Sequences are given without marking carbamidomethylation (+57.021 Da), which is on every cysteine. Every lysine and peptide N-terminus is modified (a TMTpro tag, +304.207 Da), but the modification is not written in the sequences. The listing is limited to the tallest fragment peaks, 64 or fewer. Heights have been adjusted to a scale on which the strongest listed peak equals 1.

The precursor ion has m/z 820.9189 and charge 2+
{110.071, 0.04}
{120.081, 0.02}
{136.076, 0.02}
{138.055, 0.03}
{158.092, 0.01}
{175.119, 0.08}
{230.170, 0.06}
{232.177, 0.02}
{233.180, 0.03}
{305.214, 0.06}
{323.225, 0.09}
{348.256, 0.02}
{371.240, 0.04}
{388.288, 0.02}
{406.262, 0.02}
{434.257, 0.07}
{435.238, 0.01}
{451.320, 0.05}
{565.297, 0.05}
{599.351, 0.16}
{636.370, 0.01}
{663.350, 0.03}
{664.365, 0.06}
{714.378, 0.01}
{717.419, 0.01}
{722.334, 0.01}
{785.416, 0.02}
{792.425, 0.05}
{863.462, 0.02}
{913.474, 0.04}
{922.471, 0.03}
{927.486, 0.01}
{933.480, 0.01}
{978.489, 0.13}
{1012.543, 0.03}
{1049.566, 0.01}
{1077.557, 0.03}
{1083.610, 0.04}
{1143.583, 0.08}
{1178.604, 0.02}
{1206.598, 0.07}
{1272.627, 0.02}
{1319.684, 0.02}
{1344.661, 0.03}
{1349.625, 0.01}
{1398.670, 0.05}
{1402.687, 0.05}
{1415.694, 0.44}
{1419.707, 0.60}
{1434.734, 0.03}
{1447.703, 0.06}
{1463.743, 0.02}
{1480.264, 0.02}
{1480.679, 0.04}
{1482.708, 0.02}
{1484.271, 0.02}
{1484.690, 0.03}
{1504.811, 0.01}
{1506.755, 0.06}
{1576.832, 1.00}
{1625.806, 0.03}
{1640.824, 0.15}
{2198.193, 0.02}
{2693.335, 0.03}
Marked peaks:
158.092 → y1-NH3
175.119 → y1
305.214 → cleaved tag
371.240 → y3-CH4SO
406.262 → a1
434.257 → b1
435.238 → y3
565.297 → b2
599.351 → y5-CH4SO
636.370 → a3
663.350 → y5
664.365 → b3
714.378 → y6-CH4SO
785.416 → y7-CH4SO
792.425 → b4
863.462 → b5
913.474 → y8-CH4SO
978.489 → b6
1012.543 → y9-CH4SO
1049.566 → a7
1077.557 → b7
1143.583 → y10-CH4SO
1178.604 → a8
1206.598 → b8
1319.684 → b9
1640.824 → parent
Putative IDs:
1. EMVQADVELM[+15.9949]R	99%
Intensity explained: 29%
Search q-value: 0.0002
Source protein: GDP-mannose 4,6 dehydratase (Gmds, F7FFK9)
Protein positions: 357-367
Organism: Rattus norvegicus
Residues the ladder does not order: none

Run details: The sample material stems from Rattus norvegicus. Sample conditions: material: hippocampus; time: aged (70 weeks old at start); tmt mix: ethanol gavage and water gavage rats; fraction: 12. Proteolysis was carried out with trypsin. Source instrument: Q Exactive HF.